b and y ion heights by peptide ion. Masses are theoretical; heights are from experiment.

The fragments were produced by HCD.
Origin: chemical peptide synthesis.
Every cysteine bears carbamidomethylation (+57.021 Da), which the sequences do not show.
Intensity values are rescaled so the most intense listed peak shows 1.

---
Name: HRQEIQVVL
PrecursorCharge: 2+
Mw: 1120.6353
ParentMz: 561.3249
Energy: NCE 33
Mz: [396.7092,446.2434,792.4111,891.4796,664.3525,231.1703,332.6799,551.2685,495.7776,276.1379,132.1019,990.5479,294.1673,984.5837,422.2259,458.2973,330.2387]
I: [1.00,0.36,0.24,0.18,0.10,0.06,0.05,0.05,0.05,0.03,0.02,0.02,0.01,0.01,0.01,0.01,0.01]
ion: ["b6^2","b7^2","b6","b7","b5","y2","b5^2","b4","b8^2","b4^2","y1","b8","b2","y8","b3","y4","y3"]

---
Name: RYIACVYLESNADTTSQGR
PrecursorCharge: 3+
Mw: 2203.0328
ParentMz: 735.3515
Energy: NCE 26
Mz: [926.4553,763.3920,764.3533,835.3904,1036.4653,1039.5393,720.8506,649.3264,949.4333,1165.5079,463.7313,1168.5819,447.2310,664.3235,548.2787,520.2733,584.7946,232.1404,382.1996,1278.5920,1255.6140,504.2929,360.1990,628.3106,433.2558,332.6654,475.2203,1441.6554,685.3321,639.7997,175.1190,518.7363,828.8879,1369.6569,583.2576,778.3641,1555.7209]
I: [1.00,0.75,0.64,0.40,0.39,0.36,0.36,0.34,0.29,0.28,0.25,0.24,0.24,0.23,0.22,0.18,0.14,0.12,0.12,0.11,0.09,0.08,0.07,0.06,0.04,0.04,0.03,0.03,0.03,0.03,0.03,0.03,0.02,0.02,0.02,0.01,0.01]
ion: ["b7","b6","y7","y8","y10","b8","b12^2","y6","y9","y11","b7^2","b9","y4","b5","y5","b8^2","b9^2","y2","b6^2","y12","b10","b4","y3","b10^2","b3","b5^2","y9^2","y13","b11^2","y12^2","y1","y10^2","b14^2","b11","y11^2","b13^2","b13"]

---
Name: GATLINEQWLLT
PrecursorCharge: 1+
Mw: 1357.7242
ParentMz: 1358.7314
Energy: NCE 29
Mz: [1013.5051,1126.5891,343.1976,699.3672,456.2816,827.4258,1239.6732,230.1135,570.3246,660.3715,532.3130]
I: [1.00,0.83,0.62,0.58,0.53,0.41,0.31,0.18,0.17,0.11,0.06]
ion: ["b9","b10","b4","b7","b5","b8","b11","b3","b6","y5","y4"]

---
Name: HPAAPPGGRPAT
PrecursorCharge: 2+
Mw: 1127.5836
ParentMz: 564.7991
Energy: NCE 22
Mz: [496.2696,235.1190,894.4792,752.4050,377.1932,376.7061,823.4421,991.5320,306.1561,412.2247,655.3522,421.2250,505.2700,474.2459]
I: [1.00,0.79,0.73,0.40,0.28,0.15,0.12,0.12,0.04,0.04,0.03,0.02,0.01,0.01]
ion: ["y11^2","b2","y10","y8","b4","y8^2","y9","y11","b3","y9^2","y7","b9^2","b11^2","b5"]

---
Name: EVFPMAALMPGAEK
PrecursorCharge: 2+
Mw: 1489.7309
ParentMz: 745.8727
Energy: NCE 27
Mz: [558.2830,1115.5587,631.8172,501.2667,229.1183,632.3073,887.4655,816.4284,745.3913,1018.5060,1262.6272,376.1867,675.3171,859.4382,473.2395,276.1554,147.1128,404.2140,990.4787,509.7567,604.2800,347.1925]
I: [1.00,0.74,0.63,0.47,0.39,0.38,0.37,0.28,0.20,0.18,0.09,0.09,0.03,0.03,0.02,0.02,0.02,0.01,0.01,0.01,0.01,0.01]
ion: ["y11^2","y11","y12^2","y5","b2","y6","y9","y8","y7","y10","y12","b3","b6","b8","b4","y2","y1","y4","b9","y10^2","b5","y3"]

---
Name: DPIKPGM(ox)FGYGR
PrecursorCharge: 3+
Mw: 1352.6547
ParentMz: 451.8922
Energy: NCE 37
Mz: [452.2252,599.2936,395.2037,900.4033,450.7053,175.1190,232.1404,213.0870,514.7527,803.3505,326.1711,746.3290,198.1055]
I: [1.00,0.50,0.31,0.28,0.26,0.23,0.20,0.19,0.15,0.12,0.05,0.03,0.02]
ion: ["y4","y5","y3","y8","y8^2","y1","y2","b2","y9^2","y7","b3","y6","y3^2"]

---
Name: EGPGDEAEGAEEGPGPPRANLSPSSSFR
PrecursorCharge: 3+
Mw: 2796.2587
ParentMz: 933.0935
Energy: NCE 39
Mz: [813.9210,1006.9929,175.1190,1071.5142,1107.0327,878.4423,680.3362,785.4102,1171.5540,978.4821,1257.5782,1065.5323,767.3682,942.9636,708.3731,341.1456,880.4523,659.8467,284.1241,187.0713]
I: [1.00,0.85,0.75,0.59,0.47,0.36,0.32,0.25,0.25,0.22,0.21,0.20,0.17,0.17,0.13,0.11,0.11,0.10,0.09,0.07]
ion: ["y16^2","y20^2","y1","y21^2","y22^2","y17^2","y6","y15^2","y23^2","y19^2","y25^2","y10","y7","y18^2","y13^2","b4","y8","y12^2","b3","b2"]

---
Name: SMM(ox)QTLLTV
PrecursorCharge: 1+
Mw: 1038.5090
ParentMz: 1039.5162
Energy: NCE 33
Mz: [366.1152,595.2214,494.1738,708.3055,219.0798,219.1339]
I: [1.00,0.96,0.51,0.34,0.26,0.19]
ion: ["b3","b5","b4","b6","b2","y2"]

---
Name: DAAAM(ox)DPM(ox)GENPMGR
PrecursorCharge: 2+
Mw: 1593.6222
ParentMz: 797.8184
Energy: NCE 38
Mz: [258.1085,187.0713,1004.4288,329.1456,232.1404,502.7180,1119.4558,907.3760,460.2337,175.1190,760.3406,574.2766,703.3192,1266.4912]
I: [1.00,0.79,0.69,0.39,0.20,0.17,0.13,0.12,0.11,0.11,0.07,0.07,0.02,0.02]
ion: ["b3","b2","y9","b4","y2","y9^2","y10","y8","y4","y1","y7","y5","y6","y11"]

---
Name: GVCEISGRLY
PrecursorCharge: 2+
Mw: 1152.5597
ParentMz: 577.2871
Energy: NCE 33
Mz: [595.3198,708.4039,837.4465,997.4772,508.2878,317.1278,157.0972,446.1704,499.2422,859.4091,182.0812,295.1652,451.2664,972.4931,559.2545,430.2082]
I: [1.00,0.83,0.50,0.41,0.25,0.18,0.10,0.09,0.08,0.06,0.06,0.03,0.02,0.02,0.02,0.01]
ion: ["y5","y6","y7","y8","y4","b3","b2","b4","y8^2","b8","y1","y2","y3","b9","b5","b8^2"]

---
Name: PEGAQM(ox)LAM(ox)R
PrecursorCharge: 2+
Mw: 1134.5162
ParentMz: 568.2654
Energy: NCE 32
Mz: [227.1026,909.4281,284.1241,1038.4707,355.1612,393.1915,506.2755,653.3109,175.1190,322.1544,483.2198,852.4066,630.2552,519.7390,391.1884,455.2177,743.3392,814.3763,426.7069]
I: [1.00,0.86,0.51,0.40,0.33,0.31,0.28,0.26,0.18,0.14,0.13,0.10,0.06,0.06,0.06,0.05,0.04,0.02,0.02]
ion: ["b2","y8","b3","y9","b4","y3","y4","y5","y1","y2","b5","y7","b6","y9^2","y6^2","y8^2","b7","b8","y7^2"]